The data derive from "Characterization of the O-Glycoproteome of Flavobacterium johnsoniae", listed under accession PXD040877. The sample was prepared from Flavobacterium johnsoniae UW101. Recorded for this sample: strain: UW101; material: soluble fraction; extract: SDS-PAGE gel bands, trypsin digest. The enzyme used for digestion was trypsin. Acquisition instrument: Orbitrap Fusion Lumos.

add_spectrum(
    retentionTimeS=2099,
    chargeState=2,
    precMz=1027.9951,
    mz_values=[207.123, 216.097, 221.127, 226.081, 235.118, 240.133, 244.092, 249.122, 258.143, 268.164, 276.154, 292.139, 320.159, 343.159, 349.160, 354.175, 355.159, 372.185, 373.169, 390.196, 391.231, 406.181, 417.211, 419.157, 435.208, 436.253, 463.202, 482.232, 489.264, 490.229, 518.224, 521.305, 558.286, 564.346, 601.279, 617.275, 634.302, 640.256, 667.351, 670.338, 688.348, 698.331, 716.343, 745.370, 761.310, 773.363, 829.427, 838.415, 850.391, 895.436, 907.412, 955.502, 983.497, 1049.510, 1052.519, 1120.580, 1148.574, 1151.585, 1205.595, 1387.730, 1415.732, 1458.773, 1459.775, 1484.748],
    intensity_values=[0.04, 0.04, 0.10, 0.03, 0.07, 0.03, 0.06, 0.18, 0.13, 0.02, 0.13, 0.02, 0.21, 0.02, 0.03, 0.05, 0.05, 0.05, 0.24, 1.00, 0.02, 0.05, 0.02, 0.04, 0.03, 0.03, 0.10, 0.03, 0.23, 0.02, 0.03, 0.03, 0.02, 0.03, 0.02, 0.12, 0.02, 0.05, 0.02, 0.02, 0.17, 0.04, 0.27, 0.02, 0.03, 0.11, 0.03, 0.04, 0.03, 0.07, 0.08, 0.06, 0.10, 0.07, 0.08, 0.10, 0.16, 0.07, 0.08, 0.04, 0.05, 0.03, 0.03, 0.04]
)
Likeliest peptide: TFAIPHGGGGPGVGPIC[+47.9847]VNEK (fairly confident, 90%)
Mass error: -6.6 ppm; Bonds covered: 12 of 20; Source protein: Glycine dehydrogenase (decarboxylating) (gcvP, A5FMT0); Protein's organism: Flavobacterium johnsoniae
Peak labels:
- y2, 276.15
- y3, 390.20
- y4, 489.26
- y5, 640.26
- y7, 850.39
- y8, 907.41
- b2, 249.12
- b3, 320.16
- b6, 667.35
- b9, 838.42
- b10, 895.44
- b12, 1049.51
- b13, 1148.57
- b14, 1205.60
- b16, 1415.73
- y2-H2O, 258.14
- y3-H2O, 372.19
- y3-NH3, 373.17
- a2, 221.13
- a13, 1120.58
- a16, 1387.73
- int. PH-CO, 207.12
- int. NE-CO, 216.10
- int. NE-H2O, 226.08
- int. PH, 235.12
- int. NE, 244.09
- int. GPI, 268.16
- int. PHG, 292.14
- int. VNE, 343.16
- int. PHGG, 349.16
- int. PHGGG, 406.18
- int. GPIC[+47.9847], 419.16
- int. PHGGGG, 463.20
- int. PGVGPI, 521.31